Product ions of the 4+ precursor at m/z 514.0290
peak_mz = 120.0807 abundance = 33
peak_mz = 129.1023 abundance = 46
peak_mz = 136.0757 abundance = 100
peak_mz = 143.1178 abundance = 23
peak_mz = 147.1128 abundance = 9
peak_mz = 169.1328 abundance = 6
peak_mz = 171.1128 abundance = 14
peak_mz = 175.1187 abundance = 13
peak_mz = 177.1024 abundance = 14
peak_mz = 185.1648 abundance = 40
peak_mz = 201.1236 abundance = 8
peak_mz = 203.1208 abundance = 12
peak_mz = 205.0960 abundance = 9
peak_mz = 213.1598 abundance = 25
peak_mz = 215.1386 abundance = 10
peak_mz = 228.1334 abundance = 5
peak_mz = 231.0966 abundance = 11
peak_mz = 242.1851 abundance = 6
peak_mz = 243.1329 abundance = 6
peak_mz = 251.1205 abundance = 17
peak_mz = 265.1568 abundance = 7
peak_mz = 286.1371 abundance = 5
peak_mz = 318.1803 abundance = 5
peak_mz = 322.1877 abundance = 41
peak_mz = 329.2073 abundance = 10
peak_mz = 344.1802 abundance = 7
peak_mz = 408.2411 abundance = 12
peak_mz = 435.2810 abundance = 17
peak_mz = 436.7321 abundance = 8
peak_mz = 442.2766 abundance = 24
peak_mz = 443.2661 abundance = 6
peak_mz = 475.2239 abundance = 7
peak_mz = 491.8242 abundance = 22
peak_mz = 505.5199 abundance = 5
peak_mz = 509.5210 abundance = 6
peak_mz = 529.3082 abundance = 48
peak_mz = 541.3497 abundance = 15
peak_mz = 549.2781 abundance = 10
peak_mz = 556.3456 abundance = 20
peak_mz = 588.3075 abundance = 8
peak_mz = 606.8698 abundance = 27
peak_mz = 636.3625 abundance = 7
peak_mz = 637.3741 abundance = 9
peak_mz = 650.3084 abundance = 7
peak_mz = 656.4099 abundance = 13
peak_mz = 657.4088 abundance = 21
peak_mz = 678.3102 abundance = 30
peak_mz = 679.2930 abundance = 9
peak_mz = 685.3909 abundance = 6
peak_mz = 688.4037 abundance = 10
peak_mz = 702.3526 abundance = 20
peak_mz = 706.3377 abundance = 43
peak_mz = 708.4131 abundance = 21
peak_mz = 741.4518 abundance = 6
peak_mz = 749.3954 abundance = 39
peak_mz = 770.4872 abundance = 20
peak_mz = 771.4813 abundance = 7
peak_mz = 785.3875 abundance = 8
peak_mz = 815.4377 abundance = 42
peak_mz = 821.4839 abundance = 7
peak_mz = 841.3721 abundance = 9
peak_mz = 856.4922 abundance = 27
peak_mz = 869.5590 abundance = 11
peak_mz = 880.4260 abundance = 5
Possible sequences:
* KVDDGYYTEIVLKPSGLR (0.99)
Precursor mass error: -1.1 ppm
Intensity explained: 35%
Cleavages seen: 9 of 17
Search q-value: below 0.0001
Order not shown by the fragments: K1-Y6, P14-L17
Matched peaks:
175.1187  y1
529.3082  y5
265.1568  y5²⁺
657.4088  y6
329.2073  y6²⁺
770.4872  y7
869.5590  y8
435.2810  y8²⁺
491.8242  y9²⁺
556.3456  y10²⁺
606.8698  y11²⁺
688.4037  y12²⁺
678.3102  b6
841.3721  b7
509.5210  p-H2O⁴⁺
344.1802  int. TEI
136.0757  immonium Y
Probably mixed in: LVLNIDNAR/2 at m/z 514.30, with b2 213.1598, y4 475.2239, y5 588.3075, y6 702.3526, y7 815.4377

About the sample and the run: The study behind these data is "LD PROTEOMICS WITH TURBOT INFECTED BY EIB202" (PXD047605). The sample is from Scophthalmus maximus. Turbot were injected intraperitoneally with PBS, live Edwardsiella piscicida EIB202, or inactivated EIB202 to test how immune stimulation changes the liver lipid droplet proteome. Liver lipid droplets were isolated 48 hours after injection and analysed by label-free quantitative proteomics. Conditions of this sample: material: liver lipid droplets; time: 48 hours post-injection; treatment: PBS injection (control). Protein cleavage by trypsin. Recorded with HCD fragmentation (instrument: Q Exactive HF).